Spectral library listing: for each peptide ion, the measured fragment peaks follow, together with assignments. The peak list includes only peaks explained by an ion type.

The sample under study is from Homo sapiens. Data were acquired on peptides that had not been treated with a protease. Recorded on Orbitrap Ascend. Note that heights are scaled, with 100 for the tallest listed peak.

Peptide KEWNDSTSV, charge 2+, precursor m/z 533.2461
118.086	23	y1
159.092	6	W immonium
161.092	4	int(ST-CO)
171.077	10	int(ST-H2O)
187.107	14	y2-H2O
189.087	6	int(ST)
205.118	94	y2
240.134	11	b2-H2O
258.146	3	b2
288.155	3	y3-H2O
306.166	4	y3
337.151	4	b5 2+
375.186	3	y4-H2O
380.667	4	b6 2+
416.159	6	int(WND)
422.185	7	b7-H2O 2+
444.224	11	b3
541.241	11	b4-NH3
558.268	4	b4
656.270	5	b5-NH3
673.296	40	b5
742.319	17	b6-H2O
743.308	7	b6-NH3
760.327	32	b6
833.380	5	a7
843.365	65	b7-H2O
861.375	81	b7
920.408	5	a8
930.395	100	b8-H2O
948.406	70	b8
Reliability: 99%

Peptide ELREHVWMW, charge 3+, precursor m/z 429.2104
159.092	100	W immonium
205.098	23	y1
324.167	22	b5-H2O 2+
333.171	15	b5 2+
373.700	8	b6-H2O 2+
382.707	19	b6 2+
665.336	65	b5
736.409	17	a6
764.407	80	b6
950.494	70	b7
1081.522	39	b8
Reliability: 98%